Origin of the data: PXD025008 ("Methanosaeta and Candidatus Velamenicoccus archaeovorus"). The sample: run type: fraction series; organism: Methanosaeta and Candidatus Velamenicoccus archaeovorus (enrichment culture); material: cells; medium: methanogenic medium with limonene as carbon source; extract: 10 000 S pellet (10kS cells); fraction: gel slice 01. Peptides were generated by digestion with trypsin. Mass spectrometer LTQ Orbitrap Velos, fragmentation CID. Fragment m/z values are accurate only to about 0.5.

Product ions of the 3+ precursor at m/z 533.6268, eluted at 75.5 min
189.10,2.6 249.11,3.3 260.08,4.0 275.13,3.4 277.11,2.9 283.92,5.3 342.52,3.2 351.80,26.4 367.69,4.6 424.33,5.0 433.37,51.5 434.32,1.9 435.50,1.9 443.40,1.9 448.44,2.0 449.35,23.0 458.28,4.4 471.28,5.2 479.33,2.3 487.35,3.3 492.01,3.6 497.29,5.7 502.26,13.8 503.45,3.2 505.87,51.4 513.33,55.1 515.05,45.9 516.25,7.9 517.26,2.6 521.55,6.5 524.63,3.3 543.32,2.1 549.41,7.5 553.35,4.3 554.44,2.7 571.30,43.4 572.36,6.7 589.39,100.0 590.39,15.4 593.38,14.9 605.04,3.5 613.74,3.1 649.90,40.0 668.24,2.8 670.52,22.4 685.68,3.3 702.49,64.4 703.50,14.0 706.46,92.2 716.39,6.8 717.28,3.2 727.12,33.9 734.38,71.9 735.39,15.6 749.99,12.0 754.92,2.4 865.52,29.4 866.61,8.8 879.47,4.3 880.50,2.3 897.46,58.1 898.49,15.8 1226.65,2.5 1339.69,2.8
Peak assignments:
260.08,y2
502.26,y4
589.39,y5
702.49,y6
351.80,y6++
865.52,y7
433.37,y7++
515.05,y8++
685.68,y11++
458.28,b4
734.38,b6
367.69,b6++
897.46,b7
449.35,b7++
505.87,b8++
549.41,b9++
1226.65,b10
613.74,b10++
1339.69,b11
670.52,b11++
727.12,b12++
424.33,y7-H2O++
553.35,b5-H2O
716.39,b6-H2O
879.47,b7-H2O
543.32,a5
571.30,b5 or y9++
503.45,y4 isotope
590.39,y5 isotope
703.50,y6 isotope
717.28,b6-H2O isotope
735.39,b6 isotope
866.61,y7 isotope
880.50,b7-H2O isotope
898.49,b7 isotope
Peptide call: TQEVLYYISELLK
Posterior probability: 99%
Theoretical neutral mass: 1597.8603 Da
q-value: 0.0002
Observed mass: 1597.859 Da
Stretches of unproven order: T1-Q2, E3-V4